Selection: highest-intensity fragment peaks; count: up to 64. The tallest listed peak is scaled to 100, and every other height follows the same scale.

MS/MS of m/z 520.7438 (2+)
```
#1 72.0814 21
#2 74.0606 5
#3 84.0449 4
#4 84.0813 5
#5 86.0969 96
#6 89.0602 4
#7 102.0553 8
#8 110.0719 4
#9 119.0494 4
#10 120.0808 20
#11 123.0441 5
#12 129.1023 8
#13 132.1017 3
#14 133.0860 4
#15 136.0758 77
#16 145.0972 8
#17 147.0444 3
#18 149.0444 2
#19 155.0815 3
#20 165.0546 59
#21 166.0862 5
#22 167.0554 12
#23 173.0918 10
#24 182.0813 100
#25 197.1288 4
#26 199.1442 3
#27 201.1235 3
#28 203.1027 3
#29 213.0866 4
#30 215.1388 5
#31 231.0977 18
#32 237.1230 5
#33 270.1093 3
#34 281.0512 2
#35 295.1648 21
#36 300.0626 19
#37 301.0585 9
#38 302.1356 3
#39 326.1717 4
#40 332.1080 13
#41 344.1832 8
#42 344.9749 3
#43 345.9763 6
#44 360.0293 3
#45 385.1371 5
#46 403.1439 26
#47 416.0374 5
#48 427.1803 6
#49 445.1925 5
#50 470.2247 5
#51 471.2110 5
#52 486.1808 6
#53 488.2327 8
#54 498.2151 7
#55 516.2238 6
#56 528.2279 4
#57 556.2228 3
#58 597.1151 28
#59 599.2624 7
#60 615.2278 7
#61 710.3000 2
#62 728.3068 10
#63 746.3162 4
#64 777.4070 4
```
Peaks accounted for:
immonium T	74.0606
immonium E-H2O	84.0449
immonium L/I	86.0969
immonium E	102.0553
immonium Y	136.0758
a2	145.0972
b2-H2O	155.0815
b2	173.0918
y1	182.0813
int(IT-H2O)	197.1288
int(TE-CO)	203.1027
int(TE-H2O)	213.0866
int(IT)	215.1388
int(TE)	231.0977
b3-H2O	270.1093
y2	295.1648
int(ITE-H2O)	326.1717
int(TDD)	332.1080
int(ITE)	344.1832
b4-H2O	385.1371
b4	403.1439
int(TDDI)	445.1925
a5	488.2327
b5-H2O	498.2151
b5	516.2238
b6-H2O	599.2624
b7-H2O	728.3068
b7	746.3162
Rank 1: ATDDITELY
Conf.: 99%
Alternative assignments: none close
Mods: none; Theoretical neutral mass: 1039.4710 Da; Explained intensity: 62%; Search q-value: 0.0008; Protein: Interferon-related developmental regulator 1 (IFRD1, O00458); Protein positions: 201-209

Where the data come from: The sample is from Homo sapiens. Sample details: extract: MHC class I immunoprecipitated peptides. No protease was added before measurement. The experiment used orbitrap as its mass spectrometer.